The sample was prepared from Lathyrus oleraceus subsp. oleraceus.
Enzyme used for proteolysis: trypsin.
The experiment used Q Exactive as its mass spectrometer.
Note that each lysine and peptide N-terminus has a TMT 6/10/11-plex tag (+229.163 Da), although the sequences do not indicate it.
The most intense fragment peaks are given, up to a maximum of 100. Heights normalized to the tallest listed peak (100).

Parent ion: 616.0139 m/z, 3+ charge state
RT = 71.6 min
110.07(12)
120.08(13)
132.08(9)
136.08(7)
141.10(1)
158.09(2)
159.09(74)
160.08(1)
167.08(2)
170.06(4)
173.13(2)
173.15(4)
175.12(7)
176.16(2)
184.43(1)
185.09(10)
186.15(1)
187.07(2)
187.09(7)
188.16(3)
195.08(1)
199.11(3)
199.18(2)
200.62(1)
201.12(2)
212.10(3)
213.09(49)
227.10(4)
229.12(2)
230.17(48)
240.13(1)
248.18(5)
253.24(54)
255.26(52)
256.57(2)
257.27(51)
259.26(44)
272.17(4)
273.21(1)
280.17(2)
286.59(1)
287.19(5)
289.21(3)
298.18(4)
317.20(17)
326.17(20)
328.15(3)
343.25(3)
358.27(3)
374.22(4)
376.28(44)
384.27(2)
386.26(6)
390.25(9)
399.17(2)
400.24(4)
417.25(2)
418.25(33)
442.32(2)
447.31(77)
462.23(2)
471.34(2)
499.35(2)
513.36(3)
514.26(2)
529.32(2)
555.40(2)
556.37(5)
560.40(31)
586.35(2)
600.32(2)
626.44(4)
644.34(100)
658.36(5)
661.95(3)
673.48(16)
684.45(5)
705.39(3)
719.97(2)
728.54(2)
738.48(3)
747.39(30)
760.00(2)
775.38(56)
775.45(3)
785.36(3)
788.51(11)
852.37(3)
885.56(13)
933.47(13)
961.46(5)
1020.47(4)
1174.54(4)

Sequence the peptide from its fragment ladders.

The neutral mass is 1845.020 Da for the 3+ precursor at m/z 616.0139.

y ions: C-terminus first, starting mass water plus a proton (19.018):
y1 376.28: +357.26 = K(+229.16)
y2 447.31: +71.03 = A
y3 560.40: +113.09 = L/I
y4 673.48: +113.08 = L/I
y5 788.51: +115.03 = D
y6 885.56: +97.05 = P
Subtracting the last y ion from MH+: 960.47 = residues left unassigned

In the b series, reading runs from the N-terminus and begins at a proton (1.007):
b1 317.20: +316.19 = S with the terminal +229.16
b2 418.25: +101.05 = T
b4 644.34: +226.09 = a gap consistent with E + P
b5 775.38: +131.04 = M
b6 961.46: +186.08 = W

The steps fix ST[gap 226.09]MWPDLLAK, where a mass stands for residues that they leave open. Each L may be isoleucine.

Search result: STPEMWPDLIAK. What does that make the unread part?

- PE: calculated 226.095, observed 226.09
The peptide's calculated mass is 1845.011 Da.

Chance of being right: 99%
Peak identities:
b4 644.34
y2 447.31
W immonium 159.09
b5 775.38
int. PD 213.09
intact tag 230.17
y1 376.28
b2 418.25
y3 560.40
a5 747.39
int. PDL 326.17
b1 317.20
y4 673.48
a6 933.47
y6 885.56
y5 788.51
int. PD-CO 185.09
a2 390.25
b6 961.46
int. PE 227.10
b2-H2O 400.24
y1-H2O 358.27
a1 289.21
int. TP 199.11
int. TPE 328.15
int. DL-CO 201.12
int. WPD 399.17
int. DL 229.12